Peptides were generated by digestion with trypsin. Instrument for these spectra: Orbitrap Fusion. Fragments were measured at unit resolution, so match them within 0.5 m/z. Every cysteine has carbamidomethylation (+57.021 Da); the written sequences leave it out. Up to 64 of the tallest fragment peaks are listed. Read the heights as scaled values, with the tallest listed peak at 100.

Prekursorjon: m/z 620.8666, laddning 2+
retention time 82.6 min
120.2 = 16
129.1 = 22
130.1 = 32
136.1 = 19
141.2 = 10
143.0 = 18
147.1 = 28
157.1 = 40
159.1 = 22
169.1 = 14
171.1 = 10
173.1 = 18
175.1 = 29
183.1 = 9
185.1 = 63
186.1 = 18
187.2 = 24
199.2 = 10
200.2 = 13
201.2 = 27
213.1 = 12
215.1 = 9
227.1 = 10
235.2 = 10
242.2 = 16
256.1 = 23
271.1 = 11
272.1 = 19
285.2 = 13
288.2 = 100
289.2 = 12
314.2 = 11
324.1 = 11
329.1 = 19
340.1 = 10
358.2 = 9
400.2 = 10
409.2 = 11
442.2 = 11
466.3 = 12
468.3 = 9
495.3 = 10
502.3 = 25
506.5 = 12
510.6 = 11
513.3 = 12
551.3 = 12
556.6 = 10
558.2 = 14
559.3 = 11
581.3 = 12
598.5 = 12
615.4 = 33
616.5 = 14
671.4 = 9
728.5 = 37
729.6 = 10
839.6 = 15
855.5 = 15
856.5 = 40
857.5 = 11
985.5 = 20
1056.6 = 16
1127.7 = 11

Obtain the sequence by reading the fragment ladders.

The precursor appears at m/z 620.8666 with charge 2+; its neutral mass is 1239.719 Da.

y series (read from the C-terminus; start 19.018, water plus a proton):
y1 175.1: +156.1 = R
y2 288.2: +113.1 = L/I
y4 502.3: +214.1 = a gap (could be D + V, or L/I + T, in either order)
y5 615.4: +113.1 = L/I
y6 728.5: +113.1 = L/I
y7 856.5: +128.0 = K/Q
y8 985.5: +129.0 = E
y9 1056.6: +71.1 = A
y10 1127.7: +71.1 = A
From: last y ion; to: whole peptide (MH+); difference: 113.0 = L/I

b series, read from the N-terminus, beginning at a proton (1.007):
b2 185.1: +184.1 = a gap (could be A + L/I, or P + S, in either order)
b3 256.1: +71.0 = A
b5 513.3: +257.2 = a gap (could be A + W, or C(+57.02) + P, or E + K/Q, or R + T, in either order)

Reading, N- to C-terminus: LAAE(K/Q)LL[214.1 Da]LR (unresolved stretches are given as masses). I and L are not distinguished.

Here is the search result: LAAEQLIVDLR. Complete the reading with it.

VD weighs 214.095, for the gap of 214.1.
Peptide mass: 1239.719 Da (calculated).

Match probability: 99%
Assignments:
* 288.2 = y2+
* 185.1 = b2+
* 157.1 = a2+
* 856.5 = y7+
* 728.5 = y6+
* 615.4 = y5+
* 175.1 = y1+
* 502.3 = y4+
* 256.1 = b3+
* 985.5 = y8+
* 1056.6 = y9+
* 616.5 = y5+ isotope
* 513.3 = b5+
* 857.5 = y7+ isotope
* 1127.7 = y10+
* 271.1 = y2-NH3+
* 729.6 = y6+ isotope
* 495.3 = b5-H2O+